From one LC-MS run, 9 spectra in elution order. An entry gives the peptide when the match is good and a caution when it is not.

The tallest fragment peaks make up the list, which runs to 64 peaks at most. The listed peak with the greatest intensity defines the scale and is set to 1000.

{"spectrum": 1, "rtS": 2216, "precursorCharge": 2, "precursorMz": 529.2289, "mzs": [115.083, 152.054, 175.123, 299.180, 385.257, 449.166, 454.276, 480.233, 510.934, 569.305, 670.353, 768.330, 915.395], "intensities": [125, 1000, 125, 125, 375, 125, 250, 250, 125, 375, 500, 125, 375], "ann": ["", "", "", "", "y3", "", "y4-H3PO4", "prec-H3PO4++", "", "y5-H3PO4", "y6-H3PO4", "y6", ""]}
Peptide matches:
  AAM(+15.99)TDS(+79.97)PLR (99%)
Precursor mass error: +11.5 ppm
Protein's organism: Chlamydomonas reinhardtii

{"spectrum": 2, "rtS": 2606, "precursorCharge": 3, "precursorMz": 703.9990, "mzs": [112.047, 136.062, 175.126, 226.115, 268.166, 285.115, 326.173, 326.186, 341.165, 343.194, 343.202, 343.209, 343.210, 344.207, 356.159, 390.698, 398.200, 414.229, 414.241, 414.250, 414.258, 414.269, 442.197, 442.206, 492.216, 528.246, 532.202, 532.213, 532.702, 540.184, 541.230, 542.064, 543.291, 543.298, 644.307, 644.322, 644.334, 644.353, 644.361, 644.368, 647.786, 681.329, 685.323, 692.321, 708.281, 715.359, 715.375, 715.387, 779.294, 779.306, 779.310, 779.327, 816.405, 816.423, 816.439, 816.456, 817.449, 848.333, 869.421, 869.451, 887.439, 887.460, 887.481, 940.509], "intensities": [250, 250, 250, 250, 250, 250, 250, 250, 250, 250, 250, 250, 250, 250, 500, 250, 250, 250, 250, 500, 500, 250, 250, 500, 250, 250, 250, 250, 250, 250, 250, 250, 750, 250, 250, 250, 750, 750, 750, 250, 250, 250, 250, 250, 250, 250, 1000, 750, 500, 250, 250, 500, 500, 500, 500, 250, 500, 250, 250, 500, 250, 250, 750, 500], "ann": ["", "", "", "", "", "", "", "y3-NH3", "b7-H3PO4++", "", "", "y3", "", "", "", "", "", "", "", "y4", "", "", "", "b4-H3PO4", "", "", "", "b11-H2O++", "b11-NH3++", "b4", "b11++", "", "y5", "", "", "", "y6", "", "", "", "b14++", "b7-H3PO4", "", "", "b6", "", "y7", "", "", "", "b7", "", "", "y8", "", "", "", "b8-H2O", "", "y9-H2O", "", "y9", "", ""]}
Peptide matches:
  RTS(+79.97)DPAASGTGAAATATEAPAR (55%)
  RT(+79.97)SDPAASGTGAAATATEAPAR (45%)
Positional isomers that this scan does not fully resolve.
Protein's organism: Chlamydomonas reinhardtii

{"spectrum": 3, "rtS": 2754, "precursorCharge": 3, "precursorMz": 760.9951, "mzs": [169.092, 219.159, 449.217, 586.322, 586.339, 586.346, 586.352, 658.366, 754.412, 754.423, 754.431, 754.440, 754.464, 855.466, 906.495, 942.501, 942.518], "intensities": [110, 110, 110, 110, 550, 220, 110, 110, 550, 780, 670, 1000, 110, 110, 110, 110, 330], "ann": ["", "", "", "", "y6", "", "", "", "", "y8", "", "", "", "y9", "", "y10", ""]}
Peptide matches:
  AQGYSST(+79.97)PASAS(+79.97)ASTPAPATAAR (10%)
  AQGYS(+79.97)ST(+79.97)PASASASTPAPATAAR (5%)
  AQGYSS(+79.97)T(+79.97)PASASASTPAPATAAR (5%)
  AQGYSST(+79.97)PAS(+79.97)ASASTPAPATAAR (5%)
  something else (75%)
Positional isomers that this scan does not fully resolve.

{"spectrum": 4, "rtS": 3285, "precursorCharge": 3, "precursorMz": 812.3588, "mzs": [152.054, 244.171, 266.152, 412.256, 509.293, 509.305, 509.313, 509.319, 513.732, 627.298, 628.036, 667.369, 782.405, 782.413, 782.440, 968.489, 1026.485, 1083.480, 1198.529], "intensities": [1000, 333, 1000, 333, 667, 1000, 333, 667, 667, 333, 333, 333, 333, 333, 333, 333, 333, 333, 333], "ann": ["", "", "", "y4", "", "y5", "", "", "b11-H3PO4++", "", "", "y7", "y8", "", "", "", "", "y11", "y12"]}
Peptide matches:
  GKADQGDDLS(+79.97)GLDDGEDASPPAPK (90%)
Precursor mass error: +15.3 ppm
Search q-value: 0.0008
Protein's organism: Chlamydomonas reinhardtii

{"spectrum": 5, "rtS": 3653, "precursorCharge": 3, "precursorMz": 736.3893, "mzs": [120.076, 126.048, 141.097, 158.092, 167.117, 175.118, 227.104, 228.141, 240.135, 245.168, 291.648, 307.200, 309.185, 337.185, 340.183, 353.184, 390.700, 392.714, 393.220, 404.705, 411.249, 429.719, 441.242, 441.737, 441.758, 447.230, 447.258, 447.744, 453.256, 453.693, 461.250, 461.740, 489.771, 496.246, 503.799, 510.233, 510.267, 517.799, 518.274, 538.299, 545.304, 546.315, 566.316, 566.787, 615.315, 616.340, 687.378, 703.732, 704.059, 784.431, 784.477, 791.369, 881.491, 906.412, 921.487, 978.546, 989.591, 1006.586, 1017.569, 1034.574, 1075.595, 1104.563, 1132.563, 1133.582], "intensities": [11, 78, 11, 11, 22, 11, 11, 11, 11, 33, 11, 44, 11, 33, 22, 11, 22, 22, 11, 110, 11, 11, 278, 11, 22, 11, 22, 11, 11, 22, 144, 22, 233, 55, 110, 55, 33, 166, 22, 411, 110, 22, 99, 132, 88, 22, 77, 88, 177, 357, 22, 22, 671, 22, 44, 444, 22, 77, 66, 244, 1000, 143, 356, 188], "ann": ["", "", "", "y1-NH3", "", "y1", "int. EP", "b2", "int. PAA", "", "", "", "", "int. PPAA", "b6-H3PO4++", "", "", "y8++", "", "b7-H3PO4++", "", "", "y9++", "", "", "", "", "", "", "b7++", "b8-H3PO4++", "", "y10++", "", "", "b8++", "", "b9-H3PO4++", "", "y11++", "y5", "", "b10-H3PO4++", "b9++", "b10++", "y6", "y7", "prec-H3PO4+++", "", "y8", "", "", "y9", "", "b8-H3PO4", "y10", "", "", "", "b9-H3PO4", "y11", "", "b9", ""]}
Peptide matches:
  ARS(+79.97)REPELLPPPPAAPSSVR (99%)
Precursor mass error: +9.1 ppm
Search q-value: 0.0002
Protein's organism: Chlamydomonas reinhardtii

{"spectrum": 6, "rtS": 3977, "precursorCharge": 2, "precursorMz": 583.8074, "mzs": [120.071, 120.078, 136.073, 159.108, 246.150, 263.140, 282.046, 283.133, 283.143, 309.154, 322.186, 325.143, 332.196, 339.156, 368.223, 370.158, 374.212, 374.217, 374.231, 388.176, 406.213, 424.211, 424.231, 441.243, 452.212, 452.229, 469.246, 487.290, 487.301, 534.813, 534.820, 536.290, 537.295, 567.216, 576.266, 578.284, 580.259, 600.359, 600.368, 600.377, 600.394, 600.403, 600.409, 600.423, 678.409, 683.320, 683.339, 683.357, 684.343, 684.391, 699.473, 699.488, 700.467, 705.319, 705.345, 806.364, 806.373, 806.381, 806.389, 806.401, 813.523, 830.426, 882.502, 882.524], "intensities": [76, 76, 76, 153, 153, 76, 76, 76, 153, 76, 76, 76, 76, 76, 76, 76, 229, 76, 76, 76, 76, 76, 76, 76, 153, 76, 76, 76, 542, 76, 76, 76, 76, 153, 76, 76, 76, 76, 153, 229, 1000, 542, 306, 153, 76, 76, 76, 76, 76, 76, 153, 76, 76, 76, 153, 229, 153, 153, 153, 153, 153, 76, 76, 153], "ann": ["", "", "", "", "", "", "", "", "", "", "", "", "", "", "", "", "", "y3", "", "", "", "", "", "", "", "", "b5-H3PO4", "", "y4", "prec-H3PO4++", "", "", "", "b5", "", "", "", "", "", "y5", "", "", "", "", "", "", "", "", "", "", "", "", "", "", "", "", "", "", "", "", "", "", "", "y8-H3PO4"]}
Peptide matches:
  SVS(+79.97)NVLLQAR (75%)
  S(+79.97)VSNVLLQAR (15%)
Positional isomers that this scan does not fully resolve.
Protein's organism: Chlamydomonas reinhardtii

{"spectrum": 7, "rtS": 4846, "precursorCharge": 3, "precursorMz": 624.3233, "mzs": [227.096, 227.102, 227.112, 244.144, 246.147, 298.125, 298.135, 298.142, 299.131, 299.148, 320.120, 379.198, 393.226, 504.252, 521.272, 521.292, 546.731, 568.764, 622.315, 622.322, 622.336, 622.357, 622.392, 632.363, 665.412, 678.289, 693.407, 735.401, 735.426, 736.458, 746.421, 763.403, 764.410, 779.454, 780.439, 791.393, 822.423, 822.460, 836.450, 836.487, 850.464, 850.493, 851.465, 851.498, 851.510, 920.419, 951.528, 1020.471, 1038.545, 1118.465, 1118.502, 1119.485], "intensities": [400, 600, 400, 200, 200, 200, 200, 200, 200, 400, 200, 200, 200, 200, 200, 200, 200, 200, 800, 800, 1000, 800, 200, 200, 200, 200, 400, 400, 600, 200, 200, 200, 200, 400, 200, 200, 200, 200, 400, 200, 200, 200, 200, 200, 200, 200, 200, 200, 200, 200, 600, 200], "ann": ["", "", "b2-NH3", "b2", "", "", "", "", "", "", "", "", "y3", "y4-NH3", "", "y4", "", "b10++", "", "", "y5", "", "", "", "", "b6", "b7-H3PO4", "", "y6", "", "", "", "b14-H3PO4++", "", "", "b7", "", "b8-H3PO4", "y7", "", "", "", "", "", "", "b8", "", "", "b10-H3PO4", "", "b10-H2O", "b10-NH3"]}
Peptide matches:
  SRPS(+79.97)LGLEDTITQFAR (80%)
  S(+79.97)RPSLGLEDTITQFAR (10%)
Positional isomers that this scan does not fully resolve.
Protein's organism: Chlamydomonas reinhardtii

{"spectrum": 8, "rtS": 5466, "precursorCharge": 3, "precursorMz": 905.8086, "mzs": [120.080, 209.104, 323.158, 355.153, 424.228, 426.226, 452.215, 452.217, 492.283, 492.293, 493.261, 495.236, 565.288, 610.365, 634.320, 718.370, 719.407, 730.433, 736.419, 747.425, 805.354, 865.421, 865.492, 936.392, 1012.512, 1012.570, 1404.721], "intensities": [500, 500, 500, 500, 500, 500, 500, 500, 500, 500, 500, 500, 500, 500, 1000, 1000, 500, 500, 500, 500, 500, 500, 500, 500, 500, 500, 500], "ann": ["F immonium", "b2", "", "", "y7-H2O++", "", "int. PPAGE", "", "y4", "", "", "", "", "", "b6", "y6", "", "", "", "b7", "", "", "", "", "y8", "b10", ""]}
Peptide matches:
  AHPLTNLPPAGEISTGFFFPEFPTK (90%)
Precursor mass error: +10.9 ppm
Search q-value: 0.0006
Protein's organism: Chlamydomonas reinhardtii

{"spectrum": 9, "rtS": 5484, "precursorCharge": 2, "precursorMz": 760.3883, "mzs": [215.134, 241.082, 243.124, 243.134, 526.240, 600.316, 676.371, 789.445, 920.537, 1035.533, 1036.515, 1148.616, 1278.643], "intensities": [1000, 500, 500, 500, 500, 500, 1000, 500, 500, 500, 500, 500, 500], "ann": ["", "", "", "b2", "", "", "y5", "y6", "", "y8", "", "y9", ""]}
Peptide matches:
  LEEIDMLWEITK (90%)
Precursor mass error: -1.3 ppm
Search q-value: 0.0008

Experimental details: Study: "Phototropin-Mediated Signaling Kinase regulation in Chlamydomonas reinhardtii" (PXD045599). The sample was taken from Chlamydomonas reinhardtii. Digestion enzyme: trypsin. Data acquired on TripleTOF 5600.